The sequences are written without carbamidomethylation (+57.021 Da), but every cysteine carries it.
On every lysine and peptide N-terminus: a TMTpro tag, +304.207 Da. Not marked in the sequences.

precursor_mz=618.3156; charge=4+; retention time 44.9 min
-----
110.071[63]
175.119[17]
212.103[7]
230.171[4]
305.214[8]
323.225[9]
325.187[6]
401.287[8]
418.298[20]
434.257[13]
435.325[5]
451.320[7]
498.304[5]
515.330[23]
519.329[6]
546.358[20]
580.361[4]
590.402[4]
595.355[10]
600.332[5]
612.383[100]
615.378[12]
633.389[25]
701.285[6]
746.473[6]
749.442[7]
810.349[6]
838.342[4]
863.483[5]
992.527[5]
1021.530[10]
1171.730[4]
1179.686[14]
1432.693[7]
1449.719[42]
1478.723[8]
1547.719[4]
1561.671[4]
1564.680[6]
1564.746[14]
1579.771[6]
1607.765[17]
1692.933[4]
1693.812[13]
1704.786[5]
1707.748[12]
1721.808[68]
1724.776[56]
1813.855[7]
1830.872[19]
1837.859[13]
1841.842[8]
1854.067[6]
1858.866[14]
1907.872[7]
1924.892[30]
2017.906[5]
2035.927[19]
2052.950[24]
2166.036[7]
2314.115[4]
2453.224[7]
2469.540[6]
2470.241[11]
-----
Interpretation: LQSICDGERDENHPNLIR
Assignment confidence: very high
Alternative assignments: -
Mods: only the fixed ones; Backbone bonds with an ion: 13 of 17; Protein: Glycolipid transfer protein (GLTP, B0BNM9); Position in protein: 108-125; Species: Rattus norvegicus
Peaks accounted for:
-----
110.071[63] immonium H
175.119[17] y1
212.103[7] int PN
230.171[4] unknown
305.214[8] tag ion
323.225[9] unknown
325.187[6] int PNL
401.287[8] y3
418.298[20] b1
434.257[13] unknown
435.325[5] unknown
451.320[7] unknown
498.304[5] y4-NH3
515.330[23] y4
519.329[6] unknown
546.358[20] b2
580.361[4] unknown
590.402[4] unknown
595.355[10] y5-NH3
600.332[5] unknown
612.383[100] y5
615.378[12] b3-H2O
633.389[25] b3
701.285[6] unknown
746.473[6] b4
749.442[7] y6
810.349[6] unknown
838.342[4] unknown
863.483[5] y7
992.527[5] y8
1021.530[10] b6
1171.730[4] unknown
1179.686[14] unknown
1432.693[7] y12-NH3
1449.719[42] y12
1478.723[8] b10
1547.719[4] y13-NH3
1561.671[4] unknown
1564.680[6] unknown
1564.746[14] y13
1579.771[6] a11
1607.765[17] b11
1692.933[4] unknown
1693.812[13] a12
1704.786[5] b12-NH3
1707.748[12] y14-NH3
1721.808[68] b12
1724.776[56] y14
1813.855[7] unknown
1830.872[19] a13
1837.859[13] y15
1841.842[8] b13-NH3
1854.067[6] unknown
1858.866[14] b13
1907.872[7] y16-NH3
1924.892[30] y16
2017.906[5] unknown
2035.927[19] y17-NH3
2052.950[24] y17
2166.036[7] b16-NH3
2314.115[4] unknown
2453.224[7] unknown
2469.540[6] unknown
2470.241[11] p
-----

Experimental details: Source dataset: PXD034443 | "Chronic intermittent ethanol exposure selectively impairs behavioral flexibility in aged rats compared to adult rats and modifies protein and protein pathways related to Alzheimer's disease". This one is from Rattus norvegicus. Sample details: material: hippocampus; time: aged (70 weeks old at start); tmt mix: ethanol gavage and water gavage rats; fraction: 19. Peptides were produced with trypsin as the protease. These spectra were measured on Q Exactive HF.